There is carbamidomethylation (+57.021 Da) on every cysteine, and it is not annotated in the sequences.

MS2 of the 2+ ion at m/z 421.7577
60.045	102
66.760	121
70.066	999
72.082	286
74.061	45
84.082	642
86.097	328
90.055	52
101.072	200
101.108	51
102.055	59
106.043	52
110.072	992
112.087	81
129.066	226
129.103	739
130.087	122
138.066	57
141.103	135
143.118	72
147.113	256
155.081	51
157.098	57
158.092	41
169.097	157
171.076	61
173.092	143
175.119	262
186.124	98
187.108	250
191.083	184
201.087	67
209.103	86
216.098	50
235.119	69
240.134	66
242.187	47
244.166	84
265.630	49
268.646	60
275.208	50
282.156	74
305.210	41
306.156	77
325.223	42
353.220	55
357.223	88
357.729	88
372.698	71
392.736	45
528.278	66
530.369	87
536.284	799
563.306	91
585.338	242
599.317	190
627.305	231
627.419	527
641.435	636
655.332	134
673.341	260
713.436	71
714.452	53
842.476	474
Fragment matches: {"147.11": "y1", "275.21": "y2", "530.37": "y5", "627.42": "y6", "714.45": "y7", "357.73": "y7^2", "129.07": "b2", "216.10": "b3", "129.10": "y1-H2O", "130.09": "y1-NH3", "101.07": "a2", "240.13": "internal PAA", "353.22": "internal PAAL", "60.05": "S immonium", "70.07": "P immonium", "84.08": "K-NH3 immonium", "86.10": "L/I immonium", "101.11": "K immonium"}
Interpretation: GASPAALKK [very high]
Molecular formula: C37H67N11O11
Calculated monoisotopic mass: 841.5022 Da
Protein match: Chaperonin GroEL (groL2, A0ABY3Z609)
Position in protein: 109-117
Species: Streptomyces rimosus
Specificity: one end was not made by the enzyme
Stretches of unproven order: G1-A2, A5-L7

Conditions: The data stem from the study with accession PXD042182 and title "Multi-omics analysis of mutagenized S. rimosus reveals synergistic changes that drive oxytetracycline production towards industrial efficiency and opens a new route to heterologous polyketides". The biological source of the sample is Streptomyces rimosus subsp. rimosus. Sample conditions: material: cells. The digesting enzyme was trypsin. For these measurements the instrument was Q Exactive HF. Where isotope peaks gave a fragment's charge, it was converted to its singly charged m/z.